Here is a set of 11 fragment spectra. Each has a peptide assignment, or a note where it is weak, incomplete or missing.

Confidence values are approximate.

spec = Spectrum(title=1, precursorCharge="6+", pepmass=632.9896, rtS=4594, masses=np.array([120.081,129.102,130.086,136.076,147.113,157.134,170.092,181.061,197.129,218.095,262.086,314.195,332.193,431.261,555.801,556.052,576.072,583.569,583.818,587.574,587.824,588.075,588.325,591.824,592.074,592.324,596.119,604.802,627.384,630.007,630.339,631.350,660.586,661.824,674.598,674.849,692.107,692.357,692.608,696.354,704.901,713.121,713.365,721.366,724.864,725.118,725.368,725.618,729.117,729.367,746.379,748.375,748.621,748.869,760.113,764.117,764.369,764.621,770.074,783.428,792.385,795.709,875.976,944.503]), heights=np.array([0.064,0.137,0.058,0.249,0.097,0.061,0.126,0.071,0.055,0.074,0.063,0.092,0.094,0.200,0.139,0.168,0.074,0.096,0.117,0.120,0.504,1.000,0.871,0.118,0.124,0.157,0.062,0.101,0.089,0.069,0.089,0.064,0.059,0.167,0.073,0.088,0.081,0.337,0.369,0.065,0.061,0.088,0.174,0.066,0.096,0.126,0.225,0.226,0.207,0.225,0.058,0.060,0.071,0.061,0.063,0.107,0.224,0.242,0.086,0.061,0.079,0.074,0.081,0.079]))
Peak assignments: 147.113 is y1 | 332.193 is y3 | 431.261 is y4 | 627.384 is y6 | 314.195 is y6++ | 704.901 is y13++ | 875.976 is y17++ | 944.503 is y18++ | 630.007 is y18+++ | 770.074 is y22+++ | 604.802 is b10++ | 661.824 is b11++ | 795.709 is b21+++ | 129.102 is y1-H2O | 130.086 is y1-NH3 | 120.081 is F immonium | 136.076 is Y immonium | 630.339 is y18+++ iso1
Peptide call: APAHLHRFYN[+0.9840]NYSSFVHGGLDAPNRETLPVVGQK
Probability correct: 65%
Other possibilities: APAHLHRFYNN[+0.9840]YSSFVHGGLDAPNRETLPVVGQK, 15%
Same sequence; the site is what is uncertain.

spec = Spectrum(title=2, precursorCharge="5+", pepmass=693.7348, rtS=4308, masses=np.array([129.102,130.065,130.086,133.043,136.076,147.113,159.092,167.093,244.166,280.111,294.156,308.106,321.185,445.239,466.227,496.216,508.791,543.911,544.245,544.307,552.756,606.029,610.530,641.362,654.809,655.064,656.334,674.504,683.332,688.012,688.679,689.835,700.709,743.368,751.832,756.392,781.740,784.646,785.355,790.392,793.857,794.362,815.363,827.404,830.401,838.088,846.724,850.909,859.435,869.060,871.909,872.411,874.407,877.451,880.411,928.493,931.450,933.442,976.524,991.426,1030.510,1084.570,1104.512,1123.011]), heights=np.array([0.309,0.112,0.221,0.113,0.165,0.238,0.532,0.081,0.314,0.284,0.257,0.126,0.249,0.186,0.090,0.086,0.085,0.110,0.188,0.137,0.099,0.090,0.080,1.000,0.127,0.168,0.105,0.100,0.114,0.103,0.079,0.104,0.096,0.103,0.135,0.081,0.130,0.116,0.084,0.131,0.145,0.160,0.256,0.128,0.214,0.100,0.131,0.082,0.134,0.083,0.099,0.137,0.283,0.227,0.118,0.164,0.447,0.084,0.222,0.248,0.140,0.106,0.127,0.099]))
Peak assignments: 147.113 is y1 | 244.166 is y2 | 445.239 is y4 | 544.307 is y5 | 641.362 is y6 | 321.185 is y6++ | 928.493 is y8 | 1084.570 is y10 | 308.106 is b2 | 794.362 is b19+++ | 129.102 is y1-H2O | 130.086 is y1-NH3 | 133.043 is a1 | 280.111 is a2 | 294.156 is internal-HGV | 136.076 is Y immonium | 159.092 is W immonium
Peptide call: C[+57.0215]FVH[+57.0215]YETEDQAVETRHALHGVTWPVSNPK
Probability correct: 10%
Other possibilities: C[+57.0215]FVHYETEDQAVETRH[+57.0215]ALHGVTWPVSNPK, 10%; C[+57.0215]FVHYETEDQAVETRHALH[+57.0215]GVTWPVSNPK, 10%
Same sequence; the site is what is uncertain.

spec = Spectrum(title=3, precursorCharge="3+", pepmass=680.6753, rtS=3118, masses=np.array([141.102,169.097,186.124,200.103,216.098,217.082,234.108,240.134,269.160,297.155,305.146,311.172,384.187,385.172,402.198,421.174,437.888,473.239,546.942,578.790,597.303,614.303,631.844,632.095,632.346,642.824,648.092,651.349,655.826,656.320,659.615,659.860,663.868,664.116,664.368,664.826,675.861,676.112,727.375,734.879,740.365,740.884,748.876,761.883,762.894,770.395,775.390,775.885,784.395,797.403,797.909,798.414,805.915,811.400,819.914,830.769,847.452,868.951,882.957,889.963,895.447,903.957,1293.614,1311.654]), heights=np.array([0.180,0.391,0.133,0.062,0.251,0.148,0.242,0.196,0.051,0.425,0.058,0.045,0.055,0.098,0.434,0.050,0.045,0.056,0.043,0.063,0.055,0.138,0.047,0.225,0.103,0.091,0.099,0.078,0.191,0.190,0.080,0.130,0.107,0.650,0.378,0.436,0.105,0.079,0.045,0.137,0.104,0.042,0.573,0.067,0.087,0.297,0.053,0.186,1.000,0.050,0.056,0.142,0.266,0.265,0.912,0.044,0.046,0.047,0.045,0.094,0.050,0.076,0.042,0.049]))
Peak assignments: -
Peptide call: no peptide assigned

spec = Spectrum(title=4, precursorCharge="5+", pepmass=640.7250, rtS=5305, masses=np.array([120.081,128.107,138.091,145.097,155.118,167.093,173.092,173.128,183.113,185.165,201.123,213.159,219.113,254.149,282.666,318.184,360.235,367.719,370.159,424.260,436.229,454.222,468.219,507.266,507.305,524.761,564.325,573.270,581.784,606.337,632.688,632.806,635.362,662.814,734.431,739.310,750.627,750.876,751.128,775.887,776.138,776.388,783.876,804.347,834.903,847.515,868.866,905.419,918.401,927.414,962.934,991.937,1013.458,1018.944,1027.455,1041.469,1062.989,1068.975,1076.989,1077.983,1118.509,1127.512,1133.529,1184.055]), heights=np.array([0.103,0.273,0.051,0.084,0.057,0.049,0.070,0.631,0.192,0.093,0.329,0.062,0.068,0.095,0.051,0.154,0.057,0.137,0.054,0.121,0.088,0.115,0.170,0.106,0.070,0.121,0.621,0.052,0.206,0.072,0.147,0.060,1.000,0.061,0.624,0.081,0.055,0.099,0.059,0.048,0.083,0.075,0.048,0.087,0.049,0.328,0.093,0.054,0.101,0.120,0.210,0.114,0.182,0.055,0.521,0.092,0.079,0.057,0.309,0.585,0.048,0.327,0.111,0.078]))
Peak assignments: 360.235 is y3 | 507.305 is y4 | 564.325 is y5 | 282.666 is y5++ | 635.362 is y6 | 318.184 is y6++ | 734.431 is y7 | 367.719 is y7++ | 847.515 is y8 | 424.260 is y8++ | 201.123 is b2 | 1062.989 is b18++ | 1127.512 is b19++ | 183.113 is b2-H2O | 254.149 is b3-H2O | 1118.509 is b19-H2O++ | 173.128 is a2 | 145.097 is internal-TA-CO | 173.092 is internal-TA | 185.165 is internal-VL-CO | 213.159 is internal-VL | 219.113 is internal-AF | 120.081 is F immonium
Peptide call: VTAFVPRDGC[+57.0215]LNH[+57.0215]IEENDEVLVAGFGRK
Probability correct: 20%
Other possibilities: VTAFVPRDGC[+57.0215]LNHIE[+57.0215]ENDEVLVAGFGRK, 5%; VTAFVPRDGC[+57.0215]LNHIEE[+57.0215]NDEVLVAGFGRK, 5%
Same sequence; the site is what is uncertain.

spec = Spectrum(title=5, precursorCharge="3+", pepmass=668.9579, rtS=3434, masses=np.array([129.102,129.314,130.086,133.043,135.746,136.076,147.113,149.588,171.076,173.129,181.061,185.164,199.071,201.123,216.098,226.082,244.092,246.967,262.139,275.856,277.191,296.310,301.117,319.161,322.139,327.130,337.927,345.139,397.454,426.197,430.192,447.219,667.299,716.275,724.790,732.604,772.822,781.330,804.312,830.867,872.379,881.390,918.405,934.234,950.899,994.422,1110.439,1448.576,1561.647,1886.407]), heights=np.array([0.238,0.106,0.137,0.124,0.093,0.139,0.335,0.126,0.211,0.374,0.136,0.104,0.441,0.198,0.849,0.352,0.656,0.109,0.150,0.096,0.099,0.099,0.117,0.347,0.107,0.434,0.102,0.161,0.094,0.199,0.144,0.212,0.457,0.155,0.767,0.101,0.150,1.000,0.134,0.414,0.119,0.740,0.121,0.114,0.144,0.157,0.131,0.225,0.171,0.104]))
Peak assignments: 147.113 is y1 | 262.139 is y2 | 319.161 is y3 | 447.219 is y4 | 667.299 is y6 | 804.312 is y7 | 1448.576 is y12 | 724.790 is y12++ | 1561.647 is y13 | 781.330 is y13++ | 830.867 is y14++ | 881.390 is y15++ | 244.092 is b2 | 345.139 is b3 | 129.102 is y1-H2O | 130.086 is y1-NH3 | 430.192 is y4-NH3 | 716.275 is y12-NH3++ | 772.822 is y13-NH3++ | 872.379 is y15-H2O++ | 226.082 is b2-H2O | 327.130 is b3-H2O | 426.197 is b4-H2O | 216.098 is a2 | 173.129 is internal-TV-CO | 201.123 is internal-TV | 133.043 is C(cam) immonium | 136.076 is Y immonium
Peptide call: NETVIDC[+57.0215]QQIDGYQGDK + a sodium ion in place of a proton (+21.982 Da) (site open)
Probability correct: 90%

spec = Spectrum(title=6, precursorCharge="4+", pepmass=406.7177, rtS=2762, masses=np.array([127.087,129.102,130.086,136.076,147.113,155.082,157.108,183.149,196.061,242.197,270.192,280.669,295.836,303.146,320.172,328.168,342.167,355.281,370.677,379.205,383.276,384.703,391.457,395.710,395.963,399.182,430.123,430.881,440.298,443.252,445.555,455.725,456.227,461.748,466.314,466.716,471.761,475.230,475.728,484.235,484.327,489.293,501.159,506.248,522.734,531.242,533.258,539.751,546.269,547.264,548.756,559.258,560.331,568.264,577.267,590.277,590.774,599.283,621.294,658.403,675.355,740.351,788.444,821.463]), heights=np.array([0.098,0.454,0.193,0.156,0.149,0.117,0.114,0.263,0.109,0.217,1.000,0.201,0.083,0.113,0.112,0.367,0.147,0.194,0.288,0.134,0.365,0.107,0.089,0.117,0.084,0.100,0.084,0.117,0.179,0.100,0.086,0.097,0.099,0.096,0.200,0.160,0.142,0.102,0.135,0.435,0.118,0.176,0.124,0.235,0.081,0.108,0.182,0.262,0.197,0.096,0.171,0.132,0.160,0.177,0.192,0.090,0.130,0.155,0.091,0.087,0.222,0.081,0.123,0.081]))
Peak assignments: 147.113 is y1 | 399.182 is y7++ | 455.725 is y8++ | 506.248 is y9++ | 621.294 is y11++ | 270.192 is b2 | 383.276 is b3 | 484.327 is b4 | 129.102 is y1-H2O | 130.086 is y1-NH3 | 127.087 is b2-NH3++ | 466.314 is b4-H2O | 242.197 is a2 | 355.281 is a3 | 456.227 is y8++ iso1
Peptide call: RLLTETLGRQDGVK, carrying a calcium ion in place of two protons (+37.947 Da) at an undetermined site
Probability correct: 90%

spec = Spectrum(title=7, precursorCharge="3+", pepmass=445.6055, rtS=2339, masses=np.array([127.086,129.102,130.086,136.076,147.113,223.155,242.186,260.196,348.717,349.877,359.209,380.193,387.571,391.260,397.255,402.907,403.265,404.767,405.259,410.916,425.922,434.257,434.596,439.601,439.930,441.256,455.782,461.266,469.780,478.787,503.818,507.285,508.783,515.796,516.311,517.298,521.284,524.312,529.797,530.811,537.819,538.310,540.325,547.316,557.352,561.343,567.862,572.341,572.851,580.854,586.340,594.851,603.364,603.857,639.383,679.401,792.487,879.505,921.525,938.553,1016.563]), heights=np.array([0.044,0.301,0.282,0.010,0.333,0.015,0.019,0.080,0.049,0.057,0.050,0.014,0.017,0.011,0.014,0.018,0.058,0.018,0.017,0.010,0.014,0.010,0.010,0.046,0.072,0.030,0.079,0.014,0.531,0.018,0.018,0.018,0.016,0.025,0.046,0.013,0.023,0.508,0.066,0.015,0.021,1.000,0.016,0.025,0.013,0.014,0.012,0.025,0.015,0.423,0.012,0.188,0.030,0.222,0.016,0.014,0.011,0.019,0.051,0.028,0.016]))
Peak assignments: 147.113 is y1 | 260.196 is y2 | 397.255 is y3 | 639.383 is y5 | 561.343 is y9++ | 441.256 is b3 | 540.325 is b4 | 348.717 is b5++ | 405.259 is b6++ | 938.553 is b7 | 469.780 is b7++ | 538.310 is b8++ | 594.851 is b9++ | 129.102 is y1-H2O | 130.086 is y1-NH3 | 242.186 is y2-H2O | 679.401 is b5-NH3 | 792.487 is b6-NH3 | 921.525 is b7-NH3 | 461.266 is b7-NH3++ | 529.797 is b8-NH3++ | 586.340 is b9-NH3++ | 439.601 is precursor-H2O+++ | 439.930 is precursor-NH3+++ | 380.193 is internal-IEH
Peptide call: [+57.0215]-RINVRIEHIK
Probability correct: 85%
Matched intensity: 62%
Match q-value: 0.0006

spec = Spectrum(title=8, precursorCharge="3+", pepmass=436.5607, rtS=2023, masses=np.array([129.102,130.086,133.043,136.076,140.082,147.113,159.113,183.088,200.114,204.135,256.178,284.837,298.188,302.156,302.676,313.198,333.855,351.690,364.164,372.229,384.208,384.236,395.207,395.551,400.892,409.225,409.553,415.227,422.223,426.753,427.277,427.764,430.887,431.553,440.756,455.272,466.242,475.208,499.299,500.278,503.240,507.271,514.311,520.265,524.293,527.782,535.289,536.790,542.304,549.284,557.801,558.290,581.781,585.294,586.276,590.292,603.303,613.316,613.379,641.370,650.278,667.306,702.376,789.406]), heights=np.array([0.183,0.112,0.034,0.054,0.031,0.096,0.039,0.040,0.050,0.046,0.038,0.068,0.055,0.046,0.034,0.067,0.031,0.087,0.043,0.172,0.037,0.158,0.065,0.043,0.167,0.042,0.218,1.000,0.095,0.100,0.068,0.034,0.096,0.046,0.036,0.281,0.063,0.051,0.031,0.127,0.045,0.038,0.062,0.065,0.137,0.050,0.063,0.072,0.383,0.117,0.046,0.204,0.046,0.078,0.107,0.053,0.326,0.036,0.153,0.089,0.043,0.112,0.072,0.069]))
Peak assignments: 147.113 is y1 | 204.135 is y2 | 364.164 is y3 | 520.265 is y4 | 667.306 is y5 | 200.114 is b1 | 313.198 is b2 | 384.236 is b3 | 455.272 is b4 | 542.304 is b5 | 641.370 is b6 | 129.102 is y1-H2O | 130.086 is y1-NH3 | 503.240 is y4-NH3 | 603.303 is y5-CH4SO | 650.278 is y5-NH3 | 702.376 is y6-CH4SO | 789.406 is y7-CH4SO | 524.293 is b5-H2O | 427.277 is a4 | 514.311 is a5 | 613.379 is a6 | 415.227 is precursor-CH4SO+++ | 430.887 is precursor-NH3+++ | 133.043 is C(cam) immonium
Peptide call: [+43.0058]-RLAASVM[+15.9949]RC[+57.0215]GK
Probability correct: 85%
Matched intensity: 58%
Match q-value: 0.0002

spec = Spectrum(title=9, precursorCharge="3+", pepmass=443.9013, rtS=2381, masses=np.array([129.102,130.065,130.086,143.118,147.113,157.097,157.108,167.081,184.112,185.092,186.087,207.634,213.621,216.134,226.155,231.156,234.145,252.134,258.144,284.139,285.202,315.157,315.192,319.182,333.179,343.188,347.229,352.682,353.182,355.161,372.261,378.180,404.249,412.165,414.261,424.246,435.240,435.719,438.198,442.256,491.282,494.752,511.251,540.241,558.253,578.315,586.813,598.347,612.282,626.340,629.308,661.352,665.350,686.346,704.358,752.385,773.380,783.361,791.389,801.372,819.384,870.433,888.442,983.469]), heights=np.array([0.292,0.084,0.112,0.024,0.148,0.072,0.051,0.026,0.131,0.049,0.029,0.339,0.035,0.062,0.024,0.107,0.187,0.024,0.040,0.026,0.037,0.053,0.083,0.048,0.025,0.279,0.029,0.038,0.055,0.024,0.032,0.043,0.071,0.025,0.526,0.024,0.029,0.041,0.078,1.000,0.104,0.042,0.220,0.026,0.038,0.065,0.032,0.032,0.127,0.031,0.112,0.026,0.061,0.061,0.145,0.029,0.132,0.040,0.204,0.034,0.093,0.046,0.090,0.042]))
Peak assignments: 147.113 is y1 | 234.145 is y2 | 347.229 is y3 | 404.249 is y4 | 491.282 is y5 | 578.315 is y6 | 704.358 is y8 | 352.682 is y8++ | 791.389 is y9 | 888.442 is y10 | 343.188 is b2 | 442.256 is b3 | 626.340 is b5 | 752.385 is b7 | 983.469 is b10 | 129.102 is y1-H2O | 130.086 is y1-NH3 | 216.134 is y2-H2O | 686.346 is y8-H2O | 773.380 is y9-H2O | 870.433 is y10-H2O | 435.719 is y10-H2O++ | 424.246 is b3-H2O | 665.350 is b6-H2O | 333.179 is b6-H2O++ | 315.192 is a2 | 414.261 is a3 | 598.347 is a5 | 157.097 is internal-PS-CO | 167.081 is internal-PS-H2O | 185.092 is internal-PS | 258.144 is internal-SGL
Peptide call: RWVPSGS[-18.0106]SSGLSK
Probability correct: 80%

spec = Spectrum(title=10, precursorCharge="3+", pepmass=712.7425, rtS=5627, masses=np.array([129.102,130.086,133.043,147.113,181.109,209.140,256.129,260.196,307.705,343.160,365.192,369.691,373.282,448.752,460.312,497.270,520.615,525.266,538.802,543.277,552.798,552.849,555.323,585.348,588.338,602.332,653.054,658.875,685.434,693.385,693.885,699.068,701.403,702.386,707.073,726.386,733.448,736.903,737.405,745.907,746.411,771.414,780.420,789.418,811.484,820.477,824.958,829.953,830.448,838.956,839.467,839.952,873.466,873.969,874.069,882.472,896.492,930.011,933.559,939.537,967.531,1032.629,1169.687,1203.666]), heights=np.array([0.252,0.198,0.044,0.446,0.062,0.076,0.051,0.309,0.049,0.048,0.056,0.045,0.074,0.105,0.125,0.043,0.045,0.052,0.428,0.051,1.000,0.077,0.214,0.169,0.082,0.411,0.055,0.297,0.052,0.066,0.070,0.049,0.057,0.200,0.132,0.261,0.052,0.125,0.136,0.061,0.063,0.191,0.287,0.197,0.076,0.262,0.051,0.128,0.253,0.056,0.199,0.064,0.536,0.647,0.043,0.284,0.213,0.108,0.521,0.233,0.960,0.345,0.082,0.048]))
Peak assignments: 147.113 is y1 | 260.196 is y2 | 373.282 is y3 | 460.312 is y4 | 733.448 is y7 | 820.477 is y8 | 933.559 is y9 | 1032.629 is y10 | 1169.687 is y11 | 585.348 is y11++ | 555.323 is b4 | 726.386 is b6 | 839.467 is b7 | 896.492 is b8 | 448.752 is b8++ | 967.531 is b9 | 552.798 is b10++ | 1203.666 is b11 | 602.332 is b11++ | 658.875 is b12++ | 702.386 is b13++ | 745.907 is b14++ | 789.418 is b15++ | 838.956 is b16++ | 882.472 is b17++ | 129.102 is y1-H2O | 130.086 is y1-NH3 | 839.952 is y17-H2O++ | 693.385 is b13-H2O++ | 736.903 is b14-H2O++ | 780.420 is b15-H2O++ | 829.953 is b16-H2O++ | 830.448 is b16-NH3++ | 873.466 is b17-H2O++ | 930.011 is b18-H2O++ | 939.537 is a9 | 707.073 is precursor-NH3+++ | 343.160 is internal-IDN | 365.192 is internal-GAHV | 693.885 is b13-H2O++ iso1 | 737.405 is b14-H2O++ iso1 | 746.411 is b14++ iso1 | 873.969 is b17-H2O++ iso1
Peptide call: [+57.0215]-RLIDNGLGAHVLSSSVSLLK
Probability correct: 30%
Other possibilities: RLID[+57.0215]NGLGAHVLSSSVSLLK, 20%
Same sequence; the site is what is uncertain.

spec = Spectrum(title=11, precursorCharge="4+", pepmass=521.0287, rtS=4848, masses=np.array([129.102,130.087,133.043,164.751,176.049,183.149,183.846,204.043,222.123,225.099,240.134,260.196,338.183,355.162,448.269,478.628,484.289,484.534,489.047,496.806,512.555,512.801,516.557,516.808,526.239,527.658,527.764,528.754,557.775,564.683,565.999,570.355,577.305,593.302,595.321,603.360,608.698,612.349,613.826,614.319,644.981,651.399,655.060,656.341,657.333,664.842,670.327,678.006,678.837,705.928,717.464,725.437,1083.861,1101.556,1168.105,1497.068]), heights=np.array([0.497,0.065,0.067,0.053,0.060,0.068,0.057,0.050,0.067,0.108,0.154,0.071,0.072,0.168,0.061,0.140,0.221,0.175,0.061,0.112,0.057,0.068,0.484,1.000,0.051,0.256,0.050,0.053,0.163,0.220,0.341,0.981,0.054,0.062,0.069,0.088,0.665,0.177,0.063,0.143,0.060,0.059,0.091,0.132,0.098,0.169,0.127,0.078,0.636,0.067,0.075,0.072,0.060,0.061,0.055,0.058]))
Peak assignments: 260.196 is y2 | 484.289 is y4 | 612.349 is y5 | 725.437 is y6 | 204.043 is b1 | 557.775 is b8++ | 614.319 is b9++ | 678.837 is b10++ | 129.102 is y1-H2O | 130.087 is y1-NH3 | 595.321 is y5-NH3 | 670.327 is b10-NH3++ | 176.049 is a1 | 338.183 is internal-SHL | 133.043 is C(cam) immonium
Peptide call: [+43.0058]-C[+57.0215]ERQVLREIEIQSHLK
Probability correct: 35%

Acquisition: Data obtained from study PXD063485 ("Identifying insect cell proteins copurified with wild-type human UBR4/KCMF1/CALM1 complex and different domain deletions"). The biological source of the sample is Trichoplusia ni. Sample details: strain: High Five cells; material: purified recombinant human UBR4/KCMF1/CALM1 complex with copurified insect proteins; extract: HisTrap affinity and size-exclusion purification. Peptides were produced with trypsin as the protease. Acquisition details: instrument Orbitrap Exploris 480, fragmentation HCD.